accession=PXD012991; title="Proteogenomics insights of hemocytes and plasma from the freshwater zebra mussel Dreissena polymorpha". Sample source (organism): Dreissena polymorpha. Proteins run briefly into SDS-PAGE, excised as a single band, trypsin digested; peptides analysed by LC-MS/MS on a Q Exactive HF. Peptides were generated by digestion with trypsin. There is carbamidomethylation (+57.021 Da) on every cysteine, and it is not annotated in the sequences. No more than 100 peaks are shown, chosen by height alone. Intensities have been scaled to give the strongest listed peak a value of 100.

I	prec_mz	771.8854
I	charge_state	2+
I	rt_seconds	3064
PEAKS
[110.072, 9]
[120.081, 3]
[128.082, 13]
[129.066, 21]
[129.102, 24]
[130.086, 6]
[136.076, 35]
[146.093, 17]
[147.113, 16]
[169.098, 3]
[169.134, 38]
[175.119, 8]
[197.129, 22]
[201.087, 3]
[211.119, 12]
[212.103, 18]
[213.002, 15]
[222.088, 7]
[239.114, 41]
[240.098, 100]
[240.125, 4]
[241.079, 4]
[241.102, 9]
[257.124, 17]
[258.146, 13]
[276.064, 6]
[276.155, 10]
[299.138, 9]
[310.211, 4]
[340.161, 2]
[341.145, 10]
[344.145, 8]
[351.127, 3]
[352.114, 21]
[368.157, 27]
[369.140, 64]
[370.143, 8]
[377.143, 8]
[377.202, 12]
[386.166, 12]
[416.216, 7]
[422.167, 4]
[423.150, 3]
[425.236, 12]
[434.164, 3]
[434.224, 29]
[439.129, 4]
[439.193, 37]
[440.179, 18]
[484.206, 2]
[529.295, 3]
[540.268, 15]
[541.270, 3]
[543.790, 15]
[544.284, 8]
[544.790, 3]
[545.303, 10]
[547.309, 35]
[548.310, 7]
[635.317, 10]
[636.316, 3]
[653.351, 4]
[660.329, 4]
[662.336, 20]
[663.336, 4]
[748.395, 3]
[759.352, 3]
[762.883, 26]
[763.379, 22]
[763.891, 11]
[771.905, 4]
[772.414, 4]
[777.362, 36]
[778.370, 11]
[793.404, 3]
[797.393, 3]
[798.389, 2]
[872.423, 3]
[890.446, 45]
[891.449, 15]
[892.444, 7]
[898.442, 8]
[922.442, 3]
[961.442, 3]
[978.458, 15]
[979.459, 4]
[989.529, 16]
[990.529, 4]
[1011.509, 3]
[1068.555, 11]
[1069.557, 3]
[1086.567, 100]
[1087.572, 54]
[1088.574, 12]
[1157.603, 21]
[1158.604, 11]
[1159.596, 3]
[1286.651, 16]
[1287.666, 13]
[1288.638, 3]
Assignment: QQEAPVIDDLGTEK
Match probability: 99%
PTMs: none | Theoretical neutral mass: 1541.7573 Da | Error: -0.7 ppm | Intensity explained: 76% | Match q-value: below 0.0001 | Observed mass: 1541.756 Da | Residues whose order the peaks leave open: P5-V6
Ions assigned:
y1-H2O: 129.10
y1-NH3: 130.09
y1: 147.11
int(AP): 169.10
int(PV-CO): 169.13
int(PV): 197.13
int(EA): 201.09
b2-H2O: 239.11
b2-NH3: 240.10
b2-NH3 iso1: 241.10
b2: 257.12
y2-H2O: 258.15
y2: 276.16
int(PVI): 310.21
int(IDD): 344.15
b3-H2O: 368.16
b3-NH3: 369.14
b3-NH3 iso1: 370.14
y3: 377.20
b3: 386.17
y4-H2O: 416.22
int(PVID): 425.24
y4: 434.22
b4-H2O: 439.19
b4-NH3: 440.18
y5-H2O: 529.30
int(PVIDD): 540.27
int(PVIDD) iso1: 541.27
y10++: 543.79
y5: 547.31
y5 iso1: 548.31
b6-H2O: 635.32
b6-H2O iso1: 636.32
int(PVIDDL): 653.35
y6: 662.34
y6 iso1: 663.34
b7-H2O: 748.40
y7-H2O: 759.35
prec-H2O++: 762.88
prec-H2O++ iso1: 763.38
y7: 777.36
y7 iso1: 778.37
y8: 890.45
y8 iso1: 891.45
b9-H2O: 978.46
b9-H2O iso1: 979.46
y10-H2O: 1068.56
y10-H2O iso1: 1069.56
y10: 1086.57
y10 iso1: 1087.57
y10 iso2: 1088.57
y11: 1157.60
y11 iso1: 1158.60
y12: 1286.65
y12 iso1: 1287.67